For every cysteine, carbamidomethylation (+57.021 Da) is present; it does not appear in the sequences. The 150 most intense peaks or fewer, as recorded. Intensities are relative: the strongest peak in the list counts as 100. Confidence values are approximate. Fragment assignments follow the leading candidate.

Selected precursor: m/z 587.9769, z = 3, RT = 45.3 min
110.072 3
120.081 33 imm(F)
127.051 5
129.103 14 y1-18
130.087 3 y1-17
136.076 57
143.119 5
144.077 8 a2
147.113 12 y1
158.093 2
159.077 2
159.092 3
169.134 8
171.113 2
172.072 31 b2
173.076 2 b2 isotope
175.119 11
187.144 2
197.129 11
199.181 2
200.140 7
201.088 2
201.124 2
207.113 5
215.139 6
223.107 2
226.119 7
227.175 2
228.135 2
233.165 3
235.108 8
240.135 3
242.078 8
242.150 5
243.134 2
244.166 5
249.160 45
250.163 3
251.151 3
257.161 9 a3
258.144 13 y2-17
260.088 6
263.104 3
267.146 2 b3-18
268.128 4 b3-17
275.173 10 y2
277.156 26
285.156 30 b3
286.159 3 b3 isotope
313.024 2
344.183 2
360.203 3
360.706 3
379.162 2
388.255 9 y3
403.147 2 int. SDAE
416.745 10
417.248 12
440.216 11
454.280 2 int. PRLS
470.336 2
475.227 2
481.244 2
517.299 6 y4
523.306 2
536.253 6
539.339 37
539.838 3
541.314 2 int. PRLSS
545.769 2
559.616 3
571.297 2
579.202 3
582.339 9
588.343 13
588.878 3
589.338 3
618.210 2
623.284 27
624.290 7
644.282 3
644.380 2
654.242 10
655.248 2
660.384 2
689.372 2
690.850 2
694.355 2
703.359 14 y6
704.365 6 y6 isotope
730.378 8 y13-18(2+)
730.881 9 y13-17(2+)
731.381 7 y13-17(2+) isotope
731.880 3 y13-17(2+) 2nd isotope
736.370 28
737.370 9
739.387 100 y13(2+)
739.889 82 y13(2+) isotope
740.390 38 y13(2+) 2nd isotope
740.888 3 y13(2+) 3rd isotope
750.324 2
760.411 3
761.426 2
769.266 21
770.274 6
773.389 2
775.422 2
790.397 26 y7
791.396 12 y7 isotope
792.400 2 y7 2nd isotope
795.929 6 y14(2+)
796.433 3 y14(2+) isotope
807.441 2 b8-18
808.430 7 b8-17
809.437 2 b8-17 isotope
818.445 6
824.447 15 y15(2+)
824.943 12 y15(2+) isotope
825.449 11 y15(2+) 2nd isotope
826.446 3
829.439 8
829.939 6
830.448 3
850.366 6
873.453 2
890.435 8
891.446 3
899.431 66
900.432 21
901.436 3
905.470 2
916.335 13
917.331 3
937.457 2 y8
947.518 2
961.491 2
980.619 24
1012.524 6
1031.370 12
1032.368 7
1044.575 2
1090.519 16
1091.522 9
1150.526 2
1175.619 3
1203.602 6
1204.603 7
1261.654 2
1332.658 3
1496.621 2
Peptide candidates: {"NGLPRLSSFSDAEIQK": "98%"}
Intensity explained: 41%; Bonds covered: 10 of 15; Protein's organism: Homo sapiens; Precursor neutral mass: 1760.909 Da; Order not fixed by the main ion series: P4-S8, D11-A12

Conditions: Taxon: Homo sapiens. For digestion, trypsin was used. Fragment ions were generated by HCD.